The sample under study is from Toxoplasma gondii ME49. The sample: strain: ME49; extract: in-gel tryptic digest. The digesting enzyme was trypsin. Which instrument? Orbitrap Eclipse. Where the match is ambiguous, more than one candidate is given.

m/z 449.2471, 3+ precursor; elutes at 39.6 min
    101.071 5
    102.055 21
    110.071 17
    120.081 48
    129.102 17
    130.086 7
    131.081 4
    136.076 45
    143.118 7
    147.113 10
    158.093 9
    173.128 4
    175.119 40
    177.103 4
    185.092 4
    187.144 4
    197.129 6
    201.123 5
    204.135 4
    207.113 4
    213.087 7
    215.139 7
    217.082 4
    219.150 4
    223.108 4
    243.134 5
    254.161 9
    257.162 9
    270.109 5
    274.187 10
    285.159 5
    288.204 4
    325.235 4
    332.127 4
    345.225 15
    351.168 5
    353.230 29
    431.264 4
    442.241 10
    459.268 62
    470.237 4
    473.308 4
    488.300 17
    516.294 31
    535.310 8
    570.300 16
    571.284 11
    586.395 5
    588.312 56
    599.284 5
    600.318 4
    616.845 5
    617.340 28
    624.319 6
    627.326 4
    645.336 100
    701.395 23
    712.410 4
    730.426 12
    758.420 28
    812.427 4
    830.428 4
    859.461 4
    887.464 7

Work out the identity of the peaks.
102.055 (immonium E) | 136.076 (immonium Y) | 158.093 (y1-17) | 175.119 (y1) | 197.129 (int(PV)) | 215.139 (int(EL-28)) | 243.134 (int(EL)) | 254.161 (b2) | 257.162 (y2-17) | 274.187 (y2) | 325.235 (a3) | 345.225 (y3) | 353.230 (b3) | 442.241 (y4-17) | 459.268 (y4) | 488.300 (a4) | 516.294 (b4) | 570.300 (y5-18) | 571.284 (y5-17) | 588.312 (y5) | 617.340 (a5) | 627.326 (b5-18) | 645.336 (b5) | 701.395 (y6) | 730.426 (a6) | 758.420 (b6) | 812.427 (y7-18) | 887.464 (b7)

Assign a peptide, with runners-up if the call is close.
#1 RPVYELENAVR [almost certain]

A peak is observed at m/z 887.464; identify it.
Ion: b7. m/z: 887.464. Corresponds to the first 7 residues (RPVYELE), charge 1+.

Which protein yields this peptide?
Uncharacterized protein (TGME49_225360, S8F0P5), residues 387 to 397.